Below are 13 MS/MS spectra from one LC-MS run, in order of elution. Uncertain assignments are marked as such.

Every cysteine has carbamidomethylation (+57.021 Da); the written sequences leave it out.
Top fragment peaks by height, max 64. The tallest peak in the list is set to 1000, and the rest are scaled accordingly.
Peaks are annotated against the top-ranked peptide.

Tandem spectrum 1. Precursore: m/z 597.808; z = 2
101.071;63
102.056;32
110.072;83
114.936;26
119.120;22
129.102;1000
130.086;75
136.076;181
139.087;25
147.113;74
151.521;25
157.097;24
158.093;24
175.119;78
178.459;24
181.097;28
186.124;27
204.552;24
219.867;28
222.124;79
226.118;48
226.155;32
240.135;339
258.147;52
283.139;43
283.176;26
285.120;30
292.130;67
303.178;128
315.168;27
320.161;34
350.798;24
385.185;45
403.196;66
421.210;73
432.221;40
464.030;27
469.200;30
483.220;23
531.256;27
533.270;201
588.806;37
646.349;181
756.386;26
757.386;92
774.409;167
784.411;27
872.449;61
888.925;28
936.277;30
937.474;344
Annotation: 175.119 (y1 +R), 303.178 (y2 +Q), 432.221 (y3 +E), 533.270 (y4 +T), 646.349 (y5 +L), 774.409 (y6 +Q), 937.474 (y7 +Y), 258.147 (b2 +EK), 421.210 (b3 +Y), 158.093 (y1-17), 315.168 (y5-17^2), 757.386 (y6-17), 240.135 (b2-18), 403.196 (b3-18), 531.256 (b4-18), 102.056 (a1), 588.806 (prec-18^2), 292.130 (internal YQ), 101.071 (Imm-Q), 136.076 (Imm-Y)
Best candidate: EKYQLTEQR [very high]
PTMs: none; Explained intensity: 51%; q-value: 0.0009

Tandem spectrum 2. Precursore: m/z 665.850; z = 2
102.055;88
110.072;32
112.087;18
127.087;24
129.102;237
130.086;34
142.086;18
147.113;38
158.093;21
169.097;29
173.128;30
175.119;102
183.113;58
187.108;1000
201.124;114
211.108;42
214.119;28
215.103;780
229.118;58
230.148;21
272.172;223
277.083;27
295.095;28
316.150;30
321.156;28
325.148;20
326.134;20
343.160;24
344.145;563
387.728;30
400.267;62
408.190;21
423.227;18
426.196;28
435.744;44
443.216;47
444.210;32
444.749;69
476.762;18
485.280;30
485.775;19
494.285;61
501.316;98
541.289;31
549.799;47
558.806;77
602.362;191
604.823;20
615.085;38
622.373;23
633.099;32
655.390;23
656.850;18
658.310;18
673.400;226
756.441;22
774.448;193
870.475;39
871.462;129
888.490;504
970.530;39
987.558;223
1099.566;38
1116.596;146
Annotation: no assignments
Best candidate: unassigned

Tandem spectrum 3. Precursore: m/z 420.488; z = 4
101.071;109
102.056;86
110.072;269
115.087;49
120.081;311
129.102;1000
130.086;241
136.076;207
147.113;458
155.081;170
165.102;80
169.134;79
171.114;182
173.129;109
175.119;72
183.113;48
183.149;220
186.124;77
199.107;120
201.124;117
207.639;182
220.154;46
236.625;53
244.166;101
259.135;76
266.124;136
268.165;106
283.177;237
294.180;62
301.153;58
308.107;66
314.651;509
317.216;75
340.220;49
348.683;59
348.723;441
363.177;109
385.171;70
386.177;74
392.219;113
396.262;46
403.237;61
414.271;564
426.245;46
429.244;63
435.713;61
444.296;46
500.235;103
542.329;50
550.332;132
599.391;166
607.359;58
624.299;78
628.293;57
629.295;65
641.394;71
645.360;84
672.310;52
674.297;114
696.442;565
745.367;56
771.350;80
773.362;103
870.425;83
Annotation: 147.113 (y1 +K), 317.216 (y3 +GI), 414.271 (y4 +P), 207.639 (y4^2), 599.391 (y6 +GK), 696.442 (y7 +P), 348.723 (y7^2), 392.219 (y15^4), 129.102 (y1-18), 130.086 (y1-17), 396.262 (y4-18), 294.180 (b3-18), 183.149 (a2), 268.165 (internal PGI), 283.177 (internal PGK), 385.171 (internal PTGE), 550.332 (internal PGKPGI), 102.056 (Imm-E)
Best candidate: LPTGEKEEVPGKPGIK [high]
PTMs: none; Explained intensity: 51%; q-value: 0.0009

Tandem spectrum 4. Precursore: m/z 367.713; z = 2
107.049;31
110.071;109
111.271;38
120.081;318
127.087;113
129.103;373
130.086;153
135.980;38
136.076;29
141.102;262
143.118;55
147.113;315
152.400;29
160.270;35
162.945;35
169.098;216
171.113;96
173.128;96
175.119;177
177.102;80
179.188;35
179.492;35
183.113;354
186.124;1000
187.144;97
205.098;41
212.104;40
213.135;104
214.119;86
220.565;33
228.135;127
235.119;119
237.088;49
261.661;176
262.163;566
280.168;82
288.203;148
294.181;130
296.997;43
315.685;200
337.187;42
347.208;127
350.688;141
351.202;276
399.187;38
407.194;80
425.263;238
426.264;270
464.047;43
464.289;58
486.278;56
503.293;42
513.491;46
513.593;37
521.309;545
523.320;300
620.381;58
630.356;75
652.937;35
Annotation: 147.113 (y1 +K), 294.181 (y2 +F), 351.202 (y3 +G), 464.289 (y4 +L), 521.309 (y5 +G), 620.381 (y6 +V), 214.119 (b2 +NV), 129.103 (y1-18), 130.086 (y1-17), 186.124 (a2), 228.135 (internal GLG), 120.081 (Imm-F)
Best candidate: NVGLGFK [high]
PTMs: none; Explained intensity: 40%; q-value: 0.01

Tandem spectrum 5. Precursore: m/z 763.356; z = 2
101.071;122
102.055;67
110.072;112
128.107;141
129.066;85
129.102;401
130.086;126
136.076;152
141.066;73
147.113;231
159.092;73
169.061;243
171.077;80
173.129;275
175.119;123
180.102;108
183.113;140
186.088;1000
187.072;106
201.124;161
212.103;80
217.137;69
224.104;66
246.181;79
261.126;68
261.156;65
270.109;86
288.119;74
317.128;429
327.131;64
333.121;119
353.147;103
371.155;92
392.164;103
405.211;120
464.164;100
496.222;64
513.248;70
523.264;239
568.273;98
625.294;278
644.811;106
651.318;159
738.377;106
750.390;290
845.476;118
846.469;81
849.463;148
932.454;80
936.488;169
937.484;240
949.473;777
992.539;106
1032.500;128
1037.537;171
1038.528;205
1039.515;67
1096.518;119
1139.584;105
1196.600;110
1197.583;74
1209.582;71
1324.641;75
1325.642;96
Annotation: 147.113 (y1 +K), 261.156 (y2 +N), 405.211 (y4 +GS), 568.273 (y5 +Y), 625.294 (y6 +G), 738.377 (y7 +I), 949.473 (y9 +PN), 1096.518 (y10 +M(ox)), 186.088 (b2 +GQ), 317.128 (b3 +M), 129.102 (y1-18), 130.086 (y1-17), 932.454 (y9-17), 169.061 (b2-17), 513.248 (b5-64), 101.071 (Imm-Q), 136.076 (Imm-Y)
Best candidate: GQMLM(ox)PNIGYGSNK [very high]
PTMs: oxidation on M5; Explained intensity: 45%; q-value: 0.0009

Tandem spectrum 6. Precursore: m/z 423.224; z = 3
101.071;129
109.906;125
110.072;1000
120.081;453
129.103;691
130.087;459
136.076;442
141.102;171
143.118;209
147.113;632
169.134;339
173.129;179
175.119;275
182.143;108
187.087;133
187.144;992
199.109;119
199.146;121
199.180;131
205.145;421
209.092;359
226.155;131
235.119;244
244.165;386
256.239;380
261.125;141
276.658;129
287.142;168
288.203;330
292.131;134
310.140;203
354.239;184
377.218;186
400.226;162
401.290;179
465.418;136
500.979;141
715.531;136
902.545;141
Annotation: no assignments
Best candidate: not identified

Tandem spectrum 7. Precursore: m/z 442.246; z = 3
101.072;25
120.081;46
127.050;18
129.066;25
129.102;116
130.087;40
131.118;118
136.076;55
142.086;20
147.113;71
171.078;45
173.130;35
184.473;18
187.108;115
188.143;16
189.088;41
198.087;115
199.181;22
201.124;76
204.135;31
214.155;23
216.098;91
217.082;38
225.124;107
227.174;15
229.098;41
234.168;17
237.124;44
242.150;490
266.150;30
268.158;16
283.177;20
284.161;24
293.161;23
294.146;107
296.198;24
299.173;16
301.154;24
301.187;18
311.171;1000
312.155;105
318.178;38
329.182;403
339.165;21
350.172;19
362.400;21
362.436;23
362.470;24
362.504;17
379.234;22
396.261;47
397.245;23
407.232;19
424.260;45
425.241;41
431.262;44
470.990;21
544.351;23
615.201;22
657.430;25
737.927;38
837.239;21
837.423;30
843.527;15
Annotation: no assignments
Best candidate: none found

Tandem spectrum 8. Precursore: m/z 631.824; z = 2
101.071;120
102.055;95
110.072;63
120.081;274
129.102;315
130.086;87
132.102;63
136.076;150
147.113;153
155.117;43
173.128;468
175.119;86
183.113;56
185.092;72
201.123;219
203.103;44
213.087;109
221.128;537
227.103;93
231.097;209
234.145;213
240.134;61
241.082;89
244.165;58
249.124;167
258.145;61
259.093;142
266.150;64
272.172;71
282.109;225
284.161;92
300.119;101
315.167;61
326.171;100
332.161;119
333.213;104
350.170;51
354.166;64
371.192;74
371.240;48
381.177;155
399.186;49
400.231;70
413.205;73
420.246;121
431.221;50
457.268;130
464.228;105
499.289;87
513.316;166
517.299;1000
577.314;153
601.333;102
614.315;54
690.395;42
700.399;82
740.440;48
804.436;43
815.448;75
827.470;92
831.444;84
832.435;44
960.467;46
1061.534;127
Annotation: 175.119 (y1 +R), 464.228 (y4 +AAM(ox)), 577.314 (y5 +L), 690.395 (y6 +I), 804.436 (y7 +N), 259.093 (b2 +EE), 400.231 (y4-64), 513.316 (y5-64), 740.440 (y7-64), 827.470 (y8-64), 241.082 (b2-18), 354.166 (b3-18), 102.055 (a1), 231.097 (a2)
Best candidate: EELSNILAAM(ox)R [high]
PTMs: oxidation on M10; Explained intensity: 17%; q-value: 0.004

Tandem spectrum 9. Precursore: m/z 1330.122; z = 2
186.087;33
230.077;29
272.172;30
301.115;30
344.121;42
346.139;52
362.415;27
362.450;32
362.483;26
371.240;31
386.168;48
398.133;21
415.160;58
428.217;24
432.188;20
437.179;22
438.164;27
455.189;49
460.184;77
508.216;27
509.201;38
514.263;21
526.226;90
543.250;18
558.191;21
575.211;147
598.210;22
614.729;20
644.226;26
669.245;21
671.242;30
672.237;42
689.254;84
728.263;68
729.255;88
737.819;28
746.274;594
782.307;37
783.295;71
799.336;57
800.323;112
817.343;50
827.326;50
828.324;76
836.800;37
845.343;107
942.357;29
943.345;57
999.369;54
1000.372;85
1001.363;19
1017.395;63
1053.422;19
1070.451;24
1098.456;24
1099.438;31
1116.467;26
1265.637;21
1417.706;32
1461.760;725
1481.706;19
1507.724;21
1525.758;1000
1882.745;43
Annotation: no assignments
Best candidate: unassigned

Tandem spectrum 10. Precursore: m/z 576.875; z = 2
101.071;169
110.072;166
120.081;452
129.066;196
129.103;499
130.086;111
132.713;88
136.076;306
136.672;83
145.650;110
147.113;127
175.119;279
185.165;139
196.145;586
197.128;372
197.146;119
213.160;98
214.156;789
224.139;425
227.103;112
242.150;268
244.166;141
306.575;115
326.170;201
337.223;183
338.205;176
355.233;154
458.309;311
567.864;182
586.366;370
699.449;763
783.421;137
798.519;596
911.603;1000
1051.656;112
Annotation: 175.119 (y1 +R), 458.309 (y4 +GLI), 586.366 (y5 +Q), 699.449 (y6 +L), 798.519 (y7 +V), 911.603 (y8 +L), 242.150 (b2 +QI), 355.233 (b3 +L), 224.139 (b2-18), 337.223 (b3-18), 338.205 (b3-17), 101.071 (a1), 214.156 (a2), 185.165 (internal LV-28), 213.160 (internal LV)
Best candidate: QILVLQGLIR [very high]
PTMs: none; Explained intensity: 58%; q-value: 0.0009

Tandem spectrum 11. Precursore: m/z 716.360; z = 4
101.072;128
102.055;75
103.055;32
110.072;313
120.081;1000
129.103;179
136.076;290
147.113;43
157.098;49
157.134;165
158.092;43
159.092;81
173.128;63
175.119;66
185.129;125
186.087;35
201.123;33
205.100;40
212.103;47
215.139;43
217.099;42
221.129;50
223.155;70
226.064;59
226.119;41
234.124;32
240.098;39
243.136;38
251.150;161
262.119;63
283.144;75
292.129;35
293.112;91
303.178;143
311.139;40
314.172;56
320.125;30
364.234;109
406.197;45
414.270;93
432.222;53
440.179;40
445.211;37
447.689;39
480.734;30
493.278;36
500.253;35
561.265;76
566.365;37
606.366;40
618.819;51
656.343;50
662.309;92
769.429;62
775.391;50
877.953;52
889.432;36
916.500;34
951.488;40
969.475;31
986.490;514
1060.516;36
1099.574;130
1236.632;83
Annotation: no assignments
Best candidate: none found

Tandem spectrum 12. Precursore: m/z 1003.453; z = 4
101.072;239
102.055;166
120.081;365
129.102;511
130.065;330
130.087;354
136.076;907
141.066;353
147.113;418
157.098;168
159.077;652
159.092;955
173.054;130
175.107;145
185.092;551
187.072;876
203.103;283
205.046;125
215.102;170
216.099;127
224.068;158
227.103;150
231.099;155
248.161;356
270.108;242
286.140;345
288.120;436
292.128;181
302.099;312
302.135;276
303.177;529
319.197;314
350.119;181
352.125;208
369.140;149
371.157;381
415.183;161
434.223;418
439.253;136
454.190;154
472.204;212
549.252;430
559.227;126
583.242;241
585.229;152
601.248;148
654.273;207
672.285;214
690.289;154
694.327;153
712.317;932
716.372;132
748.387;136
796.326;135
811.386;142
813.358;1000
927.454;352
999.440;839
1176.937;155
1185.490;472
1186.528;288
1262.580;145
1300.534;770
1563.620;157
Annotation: 147.113 (y1 +K), 248.161 (y2 +T), 319.197 (y3 +A), 434.223 (y4 +D), 549.252 (y5 +D), 712.317 (y6 +Y), 813.358 (y7 +T), 999.440 (y8 +W), 1185.490 (y10 +GE), 1300.534 (y11 +D), 187.072 (b2 +GE), 288.120 (b3 +T), 690.289 (b7), 129.102 (y1-18), 130.087 (y1-17), 796.326 (y7-17), 270.108 (b3-18), 371.157 (b4-18), 472.204 (b5-18), 601.248 (b6-18), 672.285 (b7-18), 159.077 (a2), 157.098 (internal GV), 173.054 (internal DG), 175.107 (internal TT-28), 185.092 (internal TT-18), 203.103 (internal TT), 215.102 (internal VD), 231.099 (internal ET), 286.140 (internal AVD), 292.128 (internal QY), 302.099 (internal DGE), 302.135 (internal TEA), 415.183 (internal EAVD), 101.072 (Imm-Q), 102.055 (Imm-E), 120.081 (Imm-F), 136.076 (Imm-Y), 159.092 (Imm-W)
Best candidate: GETTTEAVDAATAEKVFKQYANDNGVDGEWTYDDATK [high]
PTMs: none; Explained intensity: 76%; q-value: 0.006

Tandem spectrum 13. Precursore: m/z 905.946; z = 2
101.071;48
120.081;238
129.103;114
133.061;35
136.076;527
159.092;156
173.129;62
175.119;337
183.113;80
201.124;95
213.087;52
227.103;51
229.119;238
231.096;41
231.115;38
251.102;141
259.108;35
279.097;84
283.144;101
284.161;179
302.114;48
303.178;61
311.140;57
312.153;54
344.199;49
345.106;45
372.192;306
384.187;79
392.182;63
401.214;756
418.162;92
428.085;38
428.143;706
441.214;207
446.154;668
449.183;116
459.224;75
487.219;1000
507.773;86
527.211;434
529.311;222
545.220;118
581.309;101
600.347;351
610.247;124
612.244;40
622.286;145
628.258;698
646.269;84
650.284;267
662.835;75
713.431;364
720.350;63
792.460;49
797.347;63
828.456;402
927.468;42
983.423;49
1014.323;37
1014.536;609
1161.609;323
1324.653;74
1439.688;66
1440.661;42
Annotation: 175.119 (y1 +R), 401.214 (y3 +PE), 529.311 (y4 +K), 600.347 (y5 +A), 713.431 (y6 +I), 828.456 (y7 +D), 1014.536 (y8 +W), 507.773 (y8^2), 1161.609 (y9 +F), 581.309 (y9^2), 1324.653 (y10 +Y), 662.835 (y10^2), 1439.688 (y11 +D), 720.350 (y11^2), 259.108 (b2 +(pyro)-QF), 372.192 (b3 +L), 487.219 (b4 +D), 650.284 (b5 +Y), 797.347 (b6 +F), 983.423 (b7 +W), 384.187 (y3-17), 231.115 (a2), 344.199 (a3), 459.224 (a4), 622.286 (a5), 201.124 (internal LD-28), 227.103 (internal PE), 229.119 (internal LD), 251.102 (internal DY-28), 279.097 (internal DY), 283.144 (internal YF-28), 302.114 (internal WD), 311.140 (internal YF), 392.182 (internal LDY), 449.183 (internal FWD), 612.244 (internal DYFW), 101.071 (Imm-Q), 120.081 (Imm-F), 136.076 (Imm-Y), 159.092 (Imm-W)
Best candidate: (pyro)-QFLDYFWDIAKPER [very high]
PTMs: cyclisation to pyroglutamate on the N-terminus; Explained intensity: 66%; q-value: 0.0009

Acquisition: Proteins were proteolysed with trypsin. Data acquired on Q Exactive HF.